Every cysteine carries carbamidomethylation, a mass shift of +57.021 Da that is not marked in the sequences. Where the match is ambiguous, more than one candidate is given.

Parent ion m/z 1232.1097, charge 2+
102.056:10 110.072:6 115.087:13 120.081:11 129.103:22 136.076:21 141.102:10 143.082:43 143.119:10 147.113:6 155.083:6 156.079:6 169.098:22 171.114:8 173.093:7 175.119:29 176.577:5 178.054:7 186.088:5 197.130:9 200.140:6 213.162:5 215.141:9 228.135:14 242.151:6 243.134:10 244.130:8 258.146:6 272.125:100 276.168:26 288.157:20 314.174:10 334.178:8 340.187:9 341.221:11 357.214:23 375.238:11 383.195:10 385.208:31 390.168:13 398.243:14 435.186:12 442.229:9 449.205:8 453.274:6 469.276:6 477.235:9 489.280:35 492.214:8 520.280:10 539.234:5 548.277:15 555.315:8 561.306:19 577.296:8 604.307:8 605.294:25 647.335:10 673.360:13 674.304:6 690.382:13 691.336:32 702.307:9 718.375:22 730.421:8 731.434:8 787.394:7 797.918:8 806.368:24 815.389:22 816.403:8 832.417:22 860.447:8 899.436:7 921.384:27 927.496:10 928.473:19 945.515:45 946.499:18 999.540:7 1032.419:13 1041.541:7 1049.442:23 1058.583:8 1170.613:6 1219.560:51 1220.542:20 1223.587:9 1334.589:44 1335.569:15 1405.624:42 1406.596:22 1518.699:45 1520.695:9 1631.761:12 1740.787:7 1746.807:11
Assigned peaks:
175.119  y(1) +R
276.168  y(2) +T
375.238  y(3) +V
489.280  y(4) +N
604.307  y(5) +D
691.336  y(6) +S
806.368  y(7) +D
921.384  y(8) +D
1049.442  y(9) +Q
1219.560  y(11) +GI
1334.589  y(12) +D
1405.624  y(13) +A
1518.699  y(14) +L
1631.761  y(15) +I
816.403  y(15)^2+
143.082  b(2) +AA
272.125  b(3) +E
385.208  b(4) +I
548.277  b(5) +Y
605.294  b(6) +G
718.375  b(7) +L
832.417  b(8) +N
945.515  b(9) +I
1058.583  b(10) +L
674.304  y(6)-17
1032.419  y(9)-17
815.389  b(8)-17
927.496  b(9)-18
928.473  b(9)-17
115.087  a(2)
244.130  a(3)
357.214  a(4)
520.280  a(5)
577.296  a(6)
690.382  a(7)
1223.587  precursor-17^2+
143.119  internal GL-28
171.114  internal GL
200.140  internal LN-28
215.141  internal EI-28
228.135  internal LN
242.151  internal IQ
243.134  internal EI
314.174  internal AEI
334.178  internal IYG
341.221  internal LNI
398.243  internal GLNI
477.235  internal AEIY
102.056  immonium E
136.076  immonium Y
Match: AAEIYGLNILADGIQDDSDNVTR
Reliability: almost certain
Alternative assignments: none
Chemical formula: C104H167N29O40
Calculated monoisotopic mass: 2462.1925 Da
Error: +5.0 ppm
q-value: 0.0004
Order not fixed by the main ion series: G13-I14

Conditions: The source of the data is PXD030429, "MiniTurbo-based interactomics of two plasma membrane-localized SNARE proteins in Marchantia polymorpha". The origin of the sample is Marchantia polymorpha. Proteins were subjected to digestion with trypsin. Precursors were fragmented using HCD; instrument: Q Exactive.